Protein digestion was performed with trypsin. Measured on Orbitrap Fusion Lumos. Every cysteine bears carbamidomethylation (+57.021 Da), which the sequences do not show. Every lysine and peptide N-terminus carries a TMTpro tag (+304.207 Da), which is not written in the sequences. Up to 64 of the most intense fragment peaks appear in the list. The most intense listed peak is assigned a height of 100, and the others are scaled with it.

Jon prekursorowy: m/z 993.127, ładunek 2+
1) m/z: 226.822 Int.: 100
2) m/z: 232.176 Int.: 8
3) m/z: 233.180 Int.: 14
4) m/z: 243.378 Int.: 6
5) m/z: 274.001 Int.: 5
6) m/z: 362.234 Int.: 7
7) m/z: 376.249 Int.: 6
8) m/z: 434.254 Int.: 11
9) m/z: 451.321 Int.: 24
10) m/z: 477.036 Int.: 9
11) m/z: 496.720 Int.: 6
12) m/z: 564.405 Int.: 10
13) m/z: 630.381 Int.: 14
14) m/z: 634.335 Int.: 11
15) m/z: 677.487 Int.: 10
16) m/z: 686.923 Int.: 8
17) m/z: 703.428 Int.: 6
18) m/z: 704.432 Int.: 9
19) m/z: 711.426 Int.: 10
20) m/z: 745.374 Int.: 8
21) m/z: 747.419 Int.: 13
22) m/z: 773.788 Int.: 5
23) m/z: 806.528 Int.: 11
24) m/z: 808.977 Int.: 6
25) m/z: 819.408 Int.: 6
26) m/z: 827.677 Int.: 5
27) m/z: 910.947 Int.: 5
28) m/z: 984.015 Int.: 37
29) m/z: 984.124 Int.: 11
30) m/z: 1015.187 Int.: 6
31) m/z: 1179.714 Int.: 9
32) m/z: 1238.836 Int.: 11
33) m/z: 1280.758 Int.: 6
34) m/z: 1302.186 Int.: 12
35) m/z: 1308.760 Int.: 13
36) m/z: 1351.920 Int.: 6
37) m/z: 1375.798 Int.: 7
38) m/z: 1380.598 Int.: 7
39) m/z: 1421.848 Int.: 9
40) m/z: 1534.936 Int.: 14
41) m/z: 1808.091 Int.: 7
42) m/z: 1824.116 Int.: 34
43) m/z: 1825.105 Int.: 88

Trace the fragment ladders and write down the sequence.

The precursor, m/z 993.127 with charge state 2+, has neutral mass 1984.239 Da.

The y ions, taken from the C-terminus, build up from water plus a proton (19.018):
y1 451.321: +432.303 = K(+304.21)
y2 564.405: +113.084 = L/I
y3 677.487: +113.082 = L/I
y4 806.528: +129.041 = E
y5 1238.836: +432.308 = K(+304.21)
y6 1351.920: +113.084 = L/I
Taking the last y ion from MH+ leaves 633.33 = a gap that this step does not resolve

b ladder, read from the N-terminal end, beginning with a proton (1.007):
b1 434.254: +433.247 = E with the terminal +304.21
b3 634.335: +200.081 = a mass that would fit A + E
b4 747.419: +113.084 = L/I
b5 1179.714: +432.295 = K(+304.21)
b6 1308.760: +129.046 = E
b7 1421.848: +113.088 = L/I
b8 1534.936: +113.088 = L/I
Whole peptide (MH+, less water) minus the last b ion: 432.30 = K(+304.21)

Reading, N- to C-terminus: E{200.081}LKELLK (unresolved stretches are given as masses). L = Leu or Ile.

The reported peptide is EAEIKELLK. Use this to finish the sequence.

The gap of 200.081 is AE, calculated 200.080.
The peptide's calculated mass is 1984.239 Da.

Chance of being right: 0.99
Matched peaks:
451.32 y1 +K
564.41 y2 +L
677.49 y3 +L
806.53 y4 +E
1238.84 y5 +K
1351.92 y6 +I
434.25 b1 +E
634.34 b3 +AE
747.42 b4 +I
1179.71 b5 +K
1308.76 b6 +E
1421.85 b7 +L
711.43 b7++
1534.94 b8 +L
984.12 parent-H2O++